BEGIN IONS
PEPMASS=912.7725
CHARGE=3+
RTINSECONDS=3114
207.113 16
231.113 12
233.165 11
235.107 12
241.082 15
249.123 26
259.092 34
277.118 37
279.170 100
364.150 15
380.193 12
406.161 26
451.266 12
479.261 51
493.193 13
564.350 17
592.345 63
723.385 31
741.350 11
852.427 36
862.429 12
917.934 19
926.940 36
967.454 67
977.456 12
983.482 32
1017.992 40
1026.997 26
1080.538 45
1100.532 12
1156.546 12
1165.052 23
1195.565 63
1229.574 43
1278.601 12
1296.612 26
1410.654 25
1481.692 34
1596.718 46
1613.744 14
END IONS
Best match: VIEHIMEDLDTNADKQLSFEEFI (0.99)
Theoretical neutral mass: 2735.3000 Da
Mass error: -1.6 ppm
Protein match: Protein S100-A9 (S100A9, P06702)
Species: Homo sapiens
Measured neutral mass: 2735.296 Da
Ion assignments: {"207.113": "internal SF-CO", "235.107": "internal SF", "241.082": "internal EE-H2O", "249.123": "internal FE-CO", "259.092": "internal EE", "277.118": "internal FE", "279.170": "y2", "364.150": "internal SFE", "380.193": "internal IEH", "406.161": "internal FEE", "451.266": "a4", "479.261": "b4", "493.193": "internal SFEE", "564.350": "a5", "592.345": "b5", "723.385": "b6", "741.350": "b13++", "852.427": "b7", "917.934": "b16-H2O++", "926.940": "b16++", "967.454": "b8", "983.482": "b17++", "1017.992": "b18-H2O++", "1026.997": "b18++", "1080.538": "b9", "1100.532": "b19++", "1156.546": "b20-NH3++", "1165.052": "b20++", "1195.565": "b10", "1229.574": "b21++", "1278.601": "b11-H2O", "1296.612": "b11", "1410.654": "b12", "1481.692": "b13", "1596.718": "b14"}

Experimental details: Species: Homo sapiens. The sample: material: post mortem brain cortex. Cleavage enzyme: trypsin. Mass spectrometer: Orbitrap Fusion Lumos. Fragmentation method: HCD.